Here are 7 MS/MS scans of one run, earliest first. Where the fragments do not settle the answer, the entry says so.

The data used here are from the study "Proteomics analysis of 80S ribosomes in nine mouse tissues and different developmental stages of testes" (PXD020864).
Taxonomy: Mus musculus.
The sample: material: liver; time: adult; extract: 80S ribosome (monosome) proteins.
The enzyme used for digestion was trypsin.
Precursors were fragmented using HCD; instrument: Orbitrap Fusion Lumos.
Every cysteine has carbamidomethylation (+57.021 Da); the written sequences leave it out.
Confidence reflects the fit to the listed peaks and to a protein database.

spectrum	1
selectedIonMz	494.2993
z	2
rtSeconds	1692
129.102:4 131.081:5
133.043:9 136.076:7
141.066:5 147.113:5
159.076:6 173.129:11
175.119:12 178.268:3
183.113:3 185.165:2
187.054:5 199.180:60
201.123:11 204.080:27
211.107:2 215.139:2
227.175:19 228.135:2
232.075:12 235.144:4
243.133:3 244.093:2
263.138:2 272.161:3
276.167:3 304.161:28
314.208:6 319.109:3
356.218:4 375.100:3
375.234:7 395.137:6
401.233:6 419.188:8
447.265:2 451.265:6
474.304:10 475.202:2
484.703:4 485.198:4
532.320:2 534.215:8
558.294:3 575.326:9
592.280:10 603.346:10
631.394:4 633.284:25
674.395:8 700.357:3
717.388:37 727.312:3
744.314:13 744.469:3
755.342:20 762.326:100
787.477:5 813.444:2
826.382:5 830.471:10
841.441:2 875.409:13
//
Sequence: SLLVQTK[Carbamyl]R (confidence 40%) / something else (confidence 60%)
Fragment ions: a2 173.129 | y1 175.119 | b2-18 183.113 | b2 201.123 | b3 314.208 | y3 447.265 | y4-17 558.294 | y4 575.326 | y5 674.395 | y6 787.477

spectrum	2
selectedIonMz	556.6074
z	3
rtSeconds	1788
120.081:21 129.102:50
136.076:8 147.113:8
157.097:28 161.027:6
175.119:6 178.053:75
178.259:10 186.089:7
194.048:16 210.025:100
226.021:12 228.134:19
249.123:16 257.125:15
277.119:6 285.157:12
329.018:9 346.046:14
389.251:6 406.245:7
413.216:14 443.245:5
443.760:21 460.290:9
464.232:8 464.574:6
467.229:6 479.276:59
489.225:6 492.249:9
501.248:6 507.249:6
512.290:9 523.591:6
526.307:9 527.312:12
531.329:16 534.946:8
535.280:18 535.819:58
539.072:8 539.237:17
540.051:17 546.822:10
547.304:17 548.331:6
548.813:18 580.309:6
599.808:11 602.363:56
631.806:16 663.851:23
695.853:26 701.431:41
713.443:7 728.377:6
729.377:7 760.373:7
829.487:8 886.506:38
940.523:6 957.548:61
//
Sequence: FEKEM[Oxidation]IDRIPCGR at M+1 (confidence 75%) / something else (confidence 25%)
Fragment ions: immonium F 120.081 | y1 175.119 | a2 249.123 | b2 277.119 | y4 489.225 | y12^3 507.249 | y10-64^2 599.808 | y10^2 631.806 | y11-64^2 663.851 | y11^2 695.853 | y12-64^2 728.377 | y12^2 760.373

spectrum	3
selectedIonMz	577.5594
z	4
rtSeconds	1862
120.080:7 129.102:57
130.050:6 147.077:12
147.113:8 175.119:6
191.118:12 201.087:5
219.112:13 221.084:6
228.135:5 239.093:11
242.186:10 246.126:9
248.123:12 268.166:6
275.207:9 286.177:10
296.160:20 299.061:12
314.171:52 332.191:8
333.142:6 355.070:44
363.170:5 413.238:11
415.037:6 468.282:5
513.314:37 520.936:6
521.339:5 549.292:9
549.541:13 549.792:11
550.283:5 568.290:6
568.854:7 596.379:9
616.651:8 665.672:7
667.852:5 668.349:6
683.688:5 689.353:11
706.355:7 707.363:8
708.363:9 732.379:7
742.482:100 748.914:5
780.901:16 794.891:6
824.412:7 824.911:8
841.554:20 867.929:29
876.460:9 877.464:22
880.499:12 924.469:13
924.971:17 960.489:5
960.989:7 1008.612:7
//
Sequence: IKAFLSSPEHVNRPINGN[Deamidated]GKQ (confidence 50%) / IKAFLSSPEHVNRPIN[Deamidated]GNGKQ (confidence 35%) / IKAFLSSPEHVN[Deamidated]RPINGNGKQ (confidence 5%)
Fragment ions, taking the likeliest candidate: immonium F 120.080 | y1-17 130.050 | y1 147.077 | b2 242.186 | y3 332.191 | y14^3 520.936 | y20^4 549.292 | y20^4 iso1 549.541 | y10^2 549.792 | y17^3 616.651 | y18^3 665.672 | y12^2 667.852 | y12^2 iso1 668.349 | y19^3 689.353 | y13^2 732.379 | y14^2 780.901 | y15^2 824.412 | y15^2 iso1 824.911 | y16^2 867.929 | y17^2 924.469 | y17^2 iso1 924.971

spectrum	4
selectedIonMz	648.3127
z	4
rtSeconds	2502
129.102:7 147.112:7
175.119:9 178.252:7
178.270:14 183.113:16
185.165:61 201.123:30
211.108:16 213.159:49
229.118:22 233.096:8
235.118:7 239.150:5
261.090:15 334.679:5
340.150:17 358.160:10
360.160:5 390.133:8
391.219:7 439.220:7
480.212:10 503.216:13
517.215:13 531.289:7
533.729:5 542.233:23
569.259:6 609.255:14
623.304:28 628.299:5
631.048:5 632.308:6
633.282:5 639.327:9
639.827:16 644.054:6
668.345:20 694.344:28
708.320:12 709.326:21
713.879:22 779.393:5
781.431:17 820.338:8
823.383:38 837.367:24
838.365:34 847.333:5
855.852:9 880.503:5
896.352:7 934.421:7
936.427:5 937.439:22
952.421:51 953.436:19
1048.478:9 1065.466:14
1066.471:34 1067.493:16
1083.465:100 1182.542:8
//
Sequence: MPTLEDRTSMPYTDAVIHEVQR at M+1 (confidence 60%) / something else (confidence 40%)
Fragment ions: y1 175.119 | y5^2 334.679 | y6^2 391.219 | y4 531.289 | y5 668.345 | y6 781.431 | y7 880.503

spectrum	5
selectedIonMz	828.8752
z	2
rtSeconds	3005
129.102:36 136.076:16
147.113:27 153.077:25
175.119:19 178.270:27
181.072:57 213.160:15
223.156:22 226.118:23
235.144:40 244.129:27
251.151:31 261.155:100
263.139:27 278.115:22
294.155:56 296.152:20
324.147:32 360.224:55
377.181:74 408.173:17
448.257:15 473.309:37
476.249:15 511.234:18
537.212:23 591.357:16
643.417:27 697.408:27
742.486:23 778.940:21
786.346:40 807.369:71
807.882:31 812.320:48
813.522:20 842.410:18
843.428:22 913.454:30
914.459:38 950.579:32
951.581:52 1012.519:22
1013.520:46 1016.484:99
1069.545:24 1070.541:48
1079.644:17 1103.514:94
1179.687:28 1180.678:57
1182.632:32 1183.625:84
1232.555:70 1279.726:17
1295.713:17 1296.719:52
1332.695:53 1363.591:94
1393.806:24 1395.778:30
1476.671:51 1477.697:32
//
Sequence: [Carbamyl]-HLMESPANEMTPTR (confidence 35%) / something else (confidence 65%)
Fragment ions: a1 153.077 | y1 175.119 | b1 181.072 | b2 294.155 | y9 1016.484 | y10 1103.514 | y11 1232.555 | y12 1363.591 | y13 1476.671

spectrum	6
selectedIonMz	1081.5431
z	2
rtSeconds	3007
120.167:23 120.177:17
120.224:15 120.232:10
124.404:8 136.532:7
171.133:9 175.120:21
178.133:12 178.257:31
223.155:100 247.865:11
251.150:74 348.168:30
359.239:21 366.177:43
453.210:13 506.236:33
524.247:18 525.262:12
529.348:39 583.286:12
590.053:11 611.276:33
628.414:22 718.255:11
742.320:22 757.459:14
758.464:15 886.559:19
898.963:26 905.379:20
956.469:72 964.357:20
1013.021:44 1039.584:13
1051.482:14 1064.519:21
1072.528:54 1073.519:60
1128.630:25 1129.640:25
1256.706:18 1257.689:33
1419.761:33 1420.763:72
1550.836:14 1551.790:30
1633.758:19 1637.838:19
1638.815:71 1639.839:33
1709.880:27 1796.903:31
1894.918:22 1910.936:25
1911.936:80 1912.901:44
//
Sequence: HIDSASMYQNEKEVGLAIR at M+1 (confidence 40%) / HIDSASMYQ[Deamidated]NEKEVGLAIR (confidence 30%) / HIDSASMYQN[Deamidated]EKEVGLAIR (confidence 25%)
Fragment ions, taking the likeliest candidate: y1 175.120 | a2 223.155 | b2 251.150 | b3-18 348.168 | y3 359.239 | b3 366.177 | b4 453.210 | b5-18 506.236 | b5 524.247 | y5 529.348 | a6 583.286 | b6 611.276 | y6 628.414 | b7 742.320 | y7 757.459 | y7 iso1 758.464 | b8 905.379 | p-17^2 1072.528 | y10 1128.630 | y10 iso1 1129.640 | y11 1256.706 | y12 1419.761 | y12 iso1 1420.763 | y14 1637.838 | y17 1910.936 | y17 iso1 1911.936

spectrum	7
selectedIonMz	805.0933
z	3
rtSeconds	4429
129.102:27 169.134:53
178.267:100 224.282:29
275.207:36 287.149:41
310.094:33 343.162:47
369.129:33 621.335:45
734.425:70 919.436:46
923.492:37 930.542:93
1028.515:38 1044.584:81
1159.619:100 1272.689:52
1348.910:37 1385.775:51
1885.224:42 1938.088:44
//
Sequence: QWVDQSSPVLLDNPVLGSMAKK at M+1 (confidence 90%)
Fragment ions: y1-18 129.102 | y2 275.207 | a2 287.149 | internal VDQ 343.162 | y6 621.335 | y7 734.425 | y9 930.542 | y10 1044.584 | y11 1159.619 | y12 1272.689 | y13 1385.775